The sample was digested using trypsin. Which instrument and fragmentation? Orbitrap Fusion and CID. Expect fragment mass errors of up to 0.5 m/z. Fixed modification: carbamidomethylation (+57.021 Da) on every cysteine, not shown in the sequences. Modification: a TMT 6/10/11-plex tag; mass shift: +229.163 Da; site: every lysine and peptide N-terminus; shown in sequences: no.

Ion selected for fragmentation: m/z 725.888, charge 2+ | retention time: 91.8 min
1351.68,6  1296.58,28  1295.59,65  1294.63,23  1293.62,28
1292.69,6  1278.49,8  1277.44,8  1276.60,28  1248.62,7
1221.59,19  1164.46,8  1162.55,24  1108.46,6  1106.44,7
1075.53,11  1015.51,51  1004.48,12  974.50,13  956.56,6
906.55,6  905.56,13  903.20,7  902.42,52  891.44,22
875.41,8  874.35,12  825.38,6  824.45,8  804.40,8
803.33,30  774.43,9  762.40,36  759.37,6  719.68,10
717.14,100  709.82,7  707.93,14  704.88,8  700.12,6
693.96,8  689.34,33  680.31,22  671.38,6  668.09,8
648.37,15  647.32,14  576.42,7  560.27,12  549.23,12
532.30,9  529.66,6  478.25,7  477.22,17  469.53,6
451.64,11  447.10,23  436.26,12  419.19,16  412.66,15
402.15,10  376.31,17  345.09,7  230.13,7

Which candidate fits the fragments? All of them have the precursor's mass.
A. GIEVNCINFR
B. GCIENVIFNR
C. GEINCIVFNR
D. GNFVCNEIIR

Answer: B (GCIENVIFNR). Matched b and y ion counts: 9 for A, 15 for B, 8 for C and 5 for D.

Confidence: confident, 99%
Peak labels: 436.26 = y3+, 549.23 = y4+, 648.37 = y5+, 762.40 = y6+, 891.44 = y7+, 1004.48 = y8+, 1164.46 = y9+, 447.10 = b2+, 560.27 = b3+, 689.34 = b4+, 803.33 = b5+, 902.42 = b6+, 1015.51 = b7+, 1162.55 = b8+, 1276.60 = b9+, 671.38 = b4-H2O+, 1248.62 = a9+, 419.19 = a2+ or y3-NH3+, 532.30 = a3+ or y4-NH3+, 874.35 = y7-NH3+ or a6+, 717.14 = precursor-H2O++, 804.40 = b5+ M+1, 1277.44 = b9+ M+1